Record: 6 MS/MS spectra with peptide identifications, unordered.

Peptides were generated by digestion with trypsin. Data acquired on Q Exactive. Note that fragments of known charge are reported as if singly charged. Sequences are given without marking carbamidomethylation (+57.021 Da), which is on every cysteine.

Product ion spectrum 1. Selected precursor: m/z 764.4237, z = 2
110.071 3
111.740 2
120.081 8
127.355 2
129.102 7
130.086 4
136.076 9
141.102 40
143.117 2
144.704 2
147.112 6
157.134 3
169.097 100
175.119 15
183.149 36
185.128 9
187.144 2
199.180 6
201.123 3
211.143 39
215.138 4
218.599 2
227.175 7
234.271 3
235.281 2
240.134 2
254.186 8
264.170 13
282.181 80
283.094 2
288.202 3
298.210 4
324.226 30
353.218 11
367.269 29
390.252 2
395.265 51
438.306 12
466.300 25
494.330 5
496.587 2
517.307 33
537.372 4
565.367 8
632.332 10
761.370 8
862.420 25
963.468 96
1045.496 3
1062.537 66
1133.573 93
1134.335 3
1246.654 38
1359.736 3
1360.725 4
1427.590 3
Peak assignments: 175.119 -> y1 +R, 288.202 -> y2 +L, 517.307 -> y4 +QT, 632.332 -> y5 +D, 761.370 -> y6 +E, 862.420 -> y7 +T, 963.468 -> y8 +T, 1062.537 -> y9 +V, 1133.573 -> y10 +A, 1246.654 -> y11 +I, 1359.736 -> y12 +I, 169.097 -> b2 +AP, 282.181 -> b3 +I, 395.265 -> b4 +I, 466.300 -> b5 +A, 565.367 -> b6 +V, 264.170 -> b3-H2O, 141.102 -> a2, 254.186 -> a3, 367.269 -> a4, 438.306 -> a5, 537.372 -> a6, 157.134 -> int. IA-CO, 183.149 -> int. PI-CO, 185.128 -> int. IA, 187.144 -> int. TL-CO, 199.180 -> int. II-CO, 201.123 -> int. VT, 211.143 -> int. PI, 215.138 -> int. TL, 227.175 -> int. II, 298.210 -> int. IIA, 324.226 -> int. PII, 494.330 -> int. PIIAV
Interpretation: APIIAVTTEDQTLR (99%)
Chemical formula: C66H114N18O23 | Explained intensity: 92% | Observed mass: 1526.833 Da

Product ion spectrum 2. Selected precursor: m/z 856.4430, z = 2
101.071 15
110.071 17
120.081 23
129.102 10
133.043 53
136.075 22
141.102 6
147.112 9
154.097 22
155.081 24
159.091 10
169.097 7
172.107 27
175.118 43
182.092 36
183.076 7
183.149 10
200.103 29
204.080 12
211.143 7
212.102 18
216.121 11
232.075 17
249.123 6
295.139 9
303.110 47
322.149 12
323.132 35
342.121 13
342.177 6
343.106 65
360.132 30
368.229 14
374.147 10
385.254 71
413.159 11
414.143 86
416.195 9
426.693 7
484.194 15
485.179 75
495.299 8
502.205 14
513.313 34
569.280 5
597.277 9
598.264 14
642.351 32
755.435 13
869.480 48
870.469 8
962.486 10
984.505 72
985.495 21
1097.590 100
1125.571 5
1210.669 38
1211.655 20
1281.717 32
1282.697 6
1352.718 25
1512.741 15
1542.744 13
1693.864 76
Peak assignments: 175.118 -> y1 +R, 869.480 -> y7, 984.505 -> y8 +D, 1097.590 -> y9 +I, 1210.669 -> y10 +L, 1281.717 -> y11 +A, 200.103 -> b2 +QA, 360.132 -> b3 +C, 502.205 -> b5 +AA, 182.092 -> b2-H2O, 183.076 -> b2-NH3, 342.121 -> b3-H2O, 343.106 -> b3-NH3, 413.159 -> b4-H2O, 414.143 -> b4-NH3, 484.194 -> b5-H2O, 485.179 -> b5-NH3, 597.277 -> b6-H2O, 598.264 -> b6-NH3, 101.071 -> a1, 172.107 -> a2, 204.080 -> int. AC-CO, 232.075 -> int. AC, 303.110 -> int. ACA, 374.147 -> int. ACAA, 416.195 -> int. CAAL, 133.043 -> Imm-C(cam)
Interpretation: QACAALIDQLEQPVR (99%)
Chemical formula: C72H122N22O24S | Explained intensity: 59% | Observed mass: 1710.871 Da

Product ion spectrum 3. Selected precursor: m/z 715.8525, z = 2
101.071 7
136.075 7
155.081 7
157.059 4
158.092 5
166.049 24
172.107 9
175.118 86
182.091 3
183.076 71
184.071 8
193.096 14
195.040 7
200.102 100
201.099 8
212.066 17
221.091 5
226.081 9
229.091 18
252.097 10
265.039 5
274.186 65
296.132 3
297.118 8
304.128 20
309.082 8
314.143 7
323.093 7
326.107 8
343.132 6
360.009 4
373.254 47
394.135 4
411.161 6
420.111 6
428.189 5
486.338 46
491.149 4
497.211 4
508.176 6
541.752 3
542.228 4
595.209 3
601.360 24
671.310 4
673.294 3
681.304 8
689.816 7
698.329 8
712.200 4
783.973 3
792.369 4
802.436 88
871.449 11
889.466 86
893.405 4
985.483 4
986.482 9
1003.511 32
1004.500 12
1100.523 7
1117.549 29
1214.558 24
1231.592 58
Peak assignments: 175.118 -> y1 +R, 274.186 -> y2 +V, 373.254 -> y3 +V, 486.338 -> y4 +L, 601.360 -> y5 +D, 802.436 -> y7 +SN, 889.466 -> y8 +S, 1003.511 -> y9 +N, 1117.549 -> y10 +N, 1231.592 -> y11 +N, 200.102 -> b2 +AQ, 314.143 -> b3 +N, 428.189 -> b4 +N, 542.228 -> b5 +N, 158.092 -> y1-NH3, 871.449 -> y8-H2O, 986.482 -> y9-NH3, 1100.523 -> y10-NH3, 1214.558 -> y11-NH3, 182.091 -> b2-H2O, 183.076 -> b2-NH3, 296.132 -> b3-H2O, 297.118 -> b3-NH3, 411.161 -> b4-NH3, 172.107 -> a2, 201.099 -> int. NN-CO, 229.091 -> int. NN, 343.132 -> int. NNN, 101.071 -> Imm-Q
Interpretation: AQNNNSSNDLVVR (99%)
Chemical formula: C56H95N21O23 | Explained intensity: 77% | Observed mass: 1429.690 Da

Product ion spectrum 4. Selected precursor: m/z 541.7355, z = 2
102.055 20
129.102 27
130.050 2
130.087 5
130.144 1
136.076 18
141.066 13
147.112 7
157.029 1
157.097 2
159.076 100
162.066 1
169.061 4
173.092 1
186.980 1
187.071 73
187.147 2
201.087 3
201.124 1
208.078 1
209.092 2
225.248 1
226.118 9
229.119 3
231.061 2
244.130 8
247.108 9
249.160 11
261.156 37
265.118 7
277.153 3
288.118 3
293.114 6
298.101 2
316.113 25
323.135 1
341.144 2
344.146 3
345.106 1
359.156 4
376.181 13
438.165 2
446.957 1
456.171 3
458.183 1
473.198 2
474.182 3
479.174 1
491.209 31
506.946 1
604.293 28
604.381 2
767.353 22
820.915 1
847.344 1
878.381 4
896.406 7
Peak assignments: 147.112 -> y1 +K, 261.156 -> y2 +N, 376.181 -> y3 +D, 491.209 -> y4 +D, 604.293 -> y5 +I, 767.353 -> y6 +Y, 896.406 -> y7 +E, 187.071 -> b2 +DA, 316.113 -> b3 +E, 479.174 -> b4 +Y, 129.102 -> y1-H2O, 130.087 -> y1-NH3, 244.130 -> y2-NH3, 359.156 -> y3-NH3, 473.198 -> y4-H2O, 474.182 -> y4-NH3, 878.381 -> y7-H2O, 169.061 -> b2-H2O, 298.101 -> b3-H2O, 159.076 -> a2, 288.118 -> a3, 173.092 -> int. AE-CO, 201.087 -> int. AE, 201.124 -> int. ID-CO, 229.119 -> int. ID, 231.061 -> int. DD, 249.160 -> int. YI-CO, 265.118 -> int. EY-CO, 277.153 -> int. YI, 293.114 -> int. EY, 344.146 -> int. IDD, 345.106 -> int. DDN, 102.055 -> Imm-E, 136.076 -> Imm-Y
Interpretation: DAEYIDDNK (99%)
Chemical formula: C45H67N11O20 | Explained intensity: 89% | Observed mass: 1081.456 Da

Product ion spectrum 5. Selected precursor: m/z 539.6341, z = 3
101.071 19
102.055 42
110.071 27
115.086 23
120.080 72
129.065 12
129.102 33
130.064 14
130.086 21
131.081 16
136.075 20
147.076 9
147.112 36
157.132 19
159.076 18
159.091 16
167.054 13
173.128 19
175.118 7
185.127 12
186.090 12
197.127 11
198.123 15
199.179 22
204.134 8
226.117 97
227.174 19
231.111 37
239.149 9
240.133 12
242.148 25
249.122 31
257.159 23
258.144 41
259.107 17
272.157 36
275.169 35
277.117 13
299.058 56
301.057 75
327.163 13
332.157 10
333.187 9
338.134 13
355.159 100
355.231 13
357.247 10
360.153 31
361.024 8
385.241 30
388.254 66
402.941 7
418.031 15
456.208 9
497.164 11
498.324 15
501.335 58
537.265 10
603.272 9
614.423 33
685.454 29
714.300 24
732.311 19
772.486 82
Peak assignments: 147.112 -> y1 +K, 275.169 -> y2 +Q, 388.254 -> y3 +L, 501.335 -> y4 +I, 614.423 -> y5 +I, 685.454 -> y6 +A, 772.486 -> y7 +S, 277.117 -> b2 +EF, 603.272 -> b5 +TPQ, 732.311 -> b6 +E, 129.102 -> y1-H2O, 130.086 -> y1-NH3, 257.159 -> y2-H2O, 258.144 -> y2-NH3, 259.107 -> b2-H2O, 360.153 -> b3-H2O, 714.300 -> b6-H2O, 102.055 -> a1, 249.122 -> a2, 272.157 -> int. ISA, 327.163 -> int. TPQ, 355.159 -> int. PQE, 355.231 -> int. ILQ, 385.241 -> int. ISAI, 456.208 -> int. TPQE, 101.071 -> Imm-Q, 120.080 -> Imm-F
Interpretation: EFTPQEISAIILQK (99%)
Chemical formula: C74H121N17O23 | Explained intensity: 56% | Observed mass: 1615.880 Da

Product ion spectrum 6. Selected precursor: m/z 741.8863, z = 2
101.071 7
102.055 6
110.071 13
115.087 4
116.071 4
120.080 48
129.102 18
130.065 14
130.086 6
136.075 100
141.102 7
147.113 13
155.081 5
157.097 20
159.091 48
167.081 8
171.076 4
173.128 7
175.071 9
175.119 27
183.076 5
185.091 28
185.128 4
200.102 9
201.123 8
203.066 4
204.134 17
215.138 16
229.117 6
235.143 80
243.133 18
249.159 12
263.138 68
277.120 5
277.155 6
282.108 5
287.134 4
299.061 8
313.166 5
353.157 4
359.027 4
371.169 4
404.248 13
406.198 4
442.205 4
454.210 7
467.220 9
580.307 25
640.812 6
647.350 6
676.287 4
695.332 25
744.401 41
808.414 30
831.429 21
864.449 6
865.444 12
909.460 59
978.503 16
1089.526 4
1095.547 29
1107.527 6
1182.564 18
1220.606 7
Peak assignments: 147.113 -> y1 +K, 204.134 -> y2 +G, 404.248 -> y4 +TV, 647.350 -> y6 +GW, 744.401 -> y7 +P, 831.429 -> y8 +S, 978.503 -> y9 +F, 263.138 -> b2 +VY, 129.102 -> y1-H2O, 130.086 -> y1-NH3, 1089.526 -> y10-H2O, 235.143 -> a2, 155.081 -> int. PG, 157.097 -> int. VG, 167.081 -> int. SP-H2O, 173.128 -> int. TV-CO, 185.091 -> int. SP, 201.123 -> int. TV, 215.138 -> int. IE-CO, 243.133 -> int. IE, 249.159 -> int. YI-CO, 277.120 -> int. EF, 277.155 -> int. YI, 406.198 -> int. YIE, 442.205 -> int. PGWT, 102.055 -> Imm-E, 120.080 -> Imm-F, 136.075 -> Imm-Y, 159.091 -> Imm-W
Interpretation: VYIEFSPGWTVGK (99%)
Chemical formula: C72H103N15O19 | Explained intensity: 62% | Observed mass: 1481.758 Da